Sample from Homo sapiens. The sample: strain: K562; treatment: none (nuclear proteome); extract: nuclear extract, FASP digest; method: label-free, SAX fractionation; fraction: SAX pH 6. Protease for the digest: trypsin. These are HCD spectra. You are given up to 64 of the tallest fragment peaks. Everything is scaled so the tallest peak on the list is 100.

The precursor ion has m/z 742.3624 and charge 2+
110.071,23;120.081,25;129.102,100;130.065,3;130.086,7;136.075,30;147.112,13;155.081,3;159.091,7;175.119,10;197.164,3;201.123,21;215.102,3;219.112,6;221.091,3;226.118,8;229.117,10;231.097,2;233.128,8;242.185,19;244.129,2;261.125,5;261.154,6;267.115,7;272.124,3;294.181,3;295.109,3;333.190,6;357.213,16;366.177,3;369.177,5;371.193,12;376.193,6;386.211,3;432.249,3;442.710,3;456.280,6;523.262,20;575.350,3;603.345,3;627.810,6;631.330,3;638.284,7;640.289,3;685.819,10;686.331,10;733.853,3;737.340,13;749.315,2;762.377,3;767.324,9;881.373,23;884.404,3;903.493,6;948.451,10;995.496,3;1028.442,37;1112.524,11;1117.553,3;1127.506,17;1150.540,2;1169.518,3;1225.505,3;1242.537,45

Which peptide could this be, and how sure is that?
#1 LKDVFNEDFSNR | almost certain

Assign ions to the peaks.
1242.54 y10; 1028.44 y8; 120.08 F immonium; 881.37 y7; 523.26 y4; 242.19 b2; 1127.51 y9; 357.21 b3; 685.82 y11++; 175.12 y1; 767.32 y6; 638.28 y5; 456.28 b4; 376.19 y3; 603.35 b5; 1225.51 y10-NH3; 733.85 precursor-NH3++; 575.35 a5; 749.32 y6-H2O

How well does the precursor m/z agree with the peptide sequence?
Calc. m/z 742.3624, error 0.0 ppm.

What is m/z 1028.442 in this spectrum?
What appears at m/z 1028.442 is y8, namely the last 8 residues (FNEDFSNR), charge 1+.

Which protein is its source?
Sentrin-specific protease 5 (SENP5, Q96HI0), residues 529 to 540.